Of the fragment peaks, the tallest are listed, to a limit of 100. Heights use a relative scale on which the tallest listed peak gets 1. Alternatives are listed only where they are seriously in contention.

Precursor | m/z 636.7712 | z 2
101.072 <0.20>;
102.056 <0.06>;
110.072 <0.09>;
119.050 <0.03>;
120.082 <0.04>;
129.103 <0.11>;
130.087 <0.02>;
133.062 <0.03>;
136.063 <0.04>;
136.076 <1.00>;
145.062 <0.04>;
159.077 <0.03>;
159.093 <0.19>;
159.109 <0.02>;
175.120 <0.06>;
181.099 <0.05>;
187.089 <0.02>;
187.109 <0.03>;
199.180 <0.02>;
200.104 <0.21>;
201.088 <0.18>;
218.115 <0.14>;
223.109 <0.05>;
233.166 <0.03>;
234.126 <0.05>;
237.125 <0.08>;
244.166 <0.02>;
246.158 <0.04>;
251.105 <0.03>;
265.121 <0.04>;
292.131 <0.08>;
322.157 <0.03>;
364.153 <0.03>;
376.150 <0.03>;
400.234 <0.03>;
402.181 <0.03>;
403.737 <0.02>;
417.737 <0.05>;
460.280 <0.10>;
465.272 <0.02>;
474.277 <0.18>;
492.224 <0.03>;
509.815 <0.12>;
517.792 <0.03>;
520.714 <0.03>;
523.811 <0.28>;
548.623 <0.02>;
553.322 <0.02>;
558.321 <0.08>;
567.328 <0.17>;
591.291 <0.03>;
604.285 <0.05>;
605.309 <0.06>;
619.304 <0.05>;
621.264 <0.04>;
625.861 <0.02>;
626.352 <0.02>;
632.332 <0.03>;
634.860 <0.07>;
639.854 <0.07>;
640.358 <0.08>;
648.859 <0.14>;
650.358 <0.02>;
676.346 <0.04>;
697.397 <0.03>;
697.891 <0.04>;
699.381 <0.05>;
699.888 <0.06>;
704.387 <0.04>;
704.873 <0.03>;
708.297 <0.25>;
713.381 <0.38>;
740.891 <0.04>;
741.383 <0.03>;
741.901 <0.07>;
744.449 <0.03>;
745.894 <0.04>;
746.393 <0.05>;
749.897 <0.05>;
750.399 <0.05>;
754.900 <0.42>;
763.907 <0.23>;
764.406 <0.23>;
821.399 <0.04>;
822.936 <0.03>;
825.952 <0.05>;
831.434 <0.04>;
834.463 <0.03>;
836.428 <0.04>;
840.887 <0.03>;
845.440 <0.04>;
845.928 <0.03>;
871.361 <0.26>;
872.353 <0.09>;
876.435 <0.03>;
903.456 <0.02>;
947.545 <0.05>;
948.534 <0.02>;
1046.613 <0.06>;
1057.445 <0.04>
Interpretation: SGAWYSYN(-nh3)GER - 65%
Precursor neutral mass: 1271.528 Da
Fragment matches: y1 at 175.120; y5 at 621.264; y6 at 708.297; y7 at 871.361; y8 at 1057.445; b2 at 145.062; b4 at 402.181; y8-NH3^2 at 520.714; imm(E) at 102.056; imm(Y) at 136.076; imm(W) at 159.093

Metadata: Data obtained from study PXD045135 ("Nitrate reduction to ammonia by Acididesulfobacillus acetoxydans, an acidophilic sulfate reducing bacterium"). Sample: Acididesulfobacillus acetoxydans. Protein cleavage by trypsin. The measurements used Orbitrap Exploris 480 as the mass spectrometer and HCD for fragmentation.